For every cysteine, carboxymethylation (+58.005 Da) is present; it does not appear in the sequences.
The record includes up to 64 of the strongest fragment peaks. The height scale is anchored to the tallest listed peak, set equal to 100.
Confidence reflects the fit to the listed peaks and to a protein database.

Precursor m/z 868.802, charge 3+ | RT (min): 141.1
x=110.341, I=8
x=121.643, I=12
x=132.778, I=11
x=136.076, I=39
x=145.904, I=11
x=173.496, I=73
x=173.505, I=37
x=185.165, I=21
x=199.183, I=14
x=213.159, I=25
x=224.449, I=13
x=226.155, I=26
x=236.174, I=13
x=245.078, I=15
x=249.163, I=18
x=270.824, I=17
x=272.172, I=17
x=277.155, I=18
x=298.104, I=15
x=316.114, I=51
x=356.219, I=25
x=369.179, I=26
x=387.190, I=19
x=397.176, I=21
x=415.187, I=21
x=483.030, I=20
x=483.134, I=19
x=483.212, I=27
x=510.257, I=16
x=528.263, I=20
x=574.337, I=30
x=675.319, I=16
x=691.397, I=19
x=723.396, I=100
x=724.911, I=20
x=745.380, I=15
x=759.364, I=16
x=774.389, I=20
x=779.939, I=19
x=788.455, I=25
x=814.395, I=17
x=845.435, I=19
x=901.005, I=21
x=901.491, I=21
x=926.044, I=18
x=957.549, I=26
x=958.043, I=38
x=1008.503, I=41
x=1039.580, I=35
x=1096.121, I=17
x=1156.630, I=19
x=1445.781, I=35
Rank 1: EDAVLYLLEIPKGEM[+15.9949]VTILAQSR
Est. probability: 0.90
Formula: C116H194N28O37S; Calculated monoisotopic mass: 2603.3880 Da; Intensity explained: 46%; Bonds covered: 10 of 22; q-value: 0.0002; From protein: Tight junction protein 2 (TJP2, Q9UDY2); Neutral mass: 2603.384 Da; Residues whose order the peaks leave open: E1-D2, L8-E9, P11-V16, T17-I18, L19-R23
Explained peaks: 136.076: immonium Y, 245.078: b2, 298.104: b3-H2O, 316.114: b3, 356.219: LLE internal, 387.190: a4, 397.176: b4-H2O, 415.187: b4, 510.257: b5-H2O, 528.263: b5, 574.337: y5, 691.397: y13-CH4SO++, 723.396: y13++, 779.939: y14++, 788.455: y7, 901.005: y16++, 957.549: y17++, 958.043: y17++ 13C, 1156.630: y11-CH4SO, 1445.781: y13

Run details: In terms of species, the sample is from Homo sapiens. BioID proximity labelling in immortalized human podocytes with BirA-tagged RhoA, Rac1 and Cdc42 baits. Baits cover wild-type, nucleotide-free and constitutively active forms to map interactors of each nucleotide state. Sample conditions: material: immortalized podocytes, streptavidin pulldown. The digestion used trypsin. MS used: Orbitrap Fusion.